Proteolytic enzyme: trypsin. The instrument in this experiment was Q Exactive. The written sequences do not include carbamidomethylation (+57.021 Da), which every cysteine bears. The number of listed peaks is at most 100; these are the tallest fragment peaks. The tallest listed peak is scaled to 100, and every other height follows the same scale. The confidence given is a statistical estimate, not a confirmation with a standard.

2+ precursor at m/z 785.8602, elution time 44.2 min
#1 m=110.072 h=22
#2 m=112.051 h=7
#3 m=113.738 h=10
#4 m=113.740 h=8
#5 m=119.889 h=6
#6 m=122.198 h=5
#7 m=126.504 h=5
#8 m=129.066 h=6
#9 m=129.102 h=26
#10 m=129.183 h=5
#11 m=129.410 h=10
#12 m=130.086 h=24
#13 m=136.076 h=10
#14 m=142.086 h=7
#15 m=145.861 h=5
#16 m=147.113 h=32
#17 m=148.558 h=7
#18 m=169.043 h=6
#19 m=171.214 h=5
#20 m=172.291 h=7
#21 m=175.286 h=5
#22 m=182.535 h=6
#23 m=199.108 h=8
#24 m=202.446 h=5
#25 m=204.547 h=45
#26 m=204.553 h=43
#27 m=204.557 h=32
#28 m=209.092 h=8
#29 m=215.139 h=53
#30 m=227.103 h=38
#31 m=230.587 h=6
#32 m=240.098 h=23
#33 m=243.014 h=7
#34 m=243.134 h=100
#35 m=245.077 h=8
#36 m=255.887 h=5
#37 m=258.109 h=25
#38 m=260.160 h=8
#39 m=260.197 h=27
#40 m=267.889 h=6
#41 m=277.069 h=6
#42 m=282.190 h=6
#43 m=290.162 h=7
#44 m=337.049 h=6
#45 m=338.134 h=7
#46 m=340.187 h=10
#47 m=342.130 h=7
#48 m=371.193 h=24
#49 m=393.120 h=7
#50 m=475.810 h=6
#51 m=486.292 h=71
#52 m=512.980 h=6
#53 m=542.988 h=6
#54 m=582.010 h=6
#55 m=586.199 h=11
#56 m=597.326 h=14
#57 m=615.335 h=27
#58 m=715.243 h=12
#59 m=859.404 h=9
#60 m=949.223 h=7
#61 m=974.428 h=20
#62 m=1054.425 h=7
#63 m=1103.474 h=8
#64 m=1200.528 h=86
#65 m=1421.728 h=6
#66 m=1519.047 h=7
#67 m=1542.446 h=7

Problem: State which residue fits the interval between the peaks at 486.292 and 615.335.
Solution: The spacing comes out at 129.043. That corresponds to glutamate (E), residue mass 129.043.

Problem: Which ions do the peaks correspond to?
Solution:
mz,ion
147.113,y1 +K
260.197,y2 +I
486.292,y4 +PE
615.335,y5 +E
859.404,y7 +ED
974.428,y8 +D
1103.474,y9 +E
1200.528,y10 +P
243.134,b2 +IE
371.193,b3 +Q
129.102,y1-H2O
130.086,y1-NH3
597.326,y5-H2O
215.139,a2
199.108,internal-PE-CO
209.092,internal-PE-H2O
227.103,internal-PE
240.098,internal-EQ-H2O
245.077,internal-ED
258.109,internal-EQ
340.187,internal-PEI
342.130,internal-PED
586.199,internal-PEDED
715.243,internal-PEDEDE

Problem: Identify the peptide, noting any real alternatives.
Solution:
  IEQPEDEDEPEIK (confidence 99%)

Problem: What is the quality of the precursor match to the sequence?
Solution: Theoretical m/z = 785.8596, thus error = +0.8 ppm.

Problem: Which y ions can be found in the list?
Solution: y1, y2, y4, y5, y7, y8, y9 and y10.

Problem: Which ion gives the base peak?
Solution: The peak at m/z 243.134 belongs to b2, i.e. the first 2 residues (IE), charge 1+.

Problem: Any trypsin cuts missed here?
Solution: Missed cleavages: none.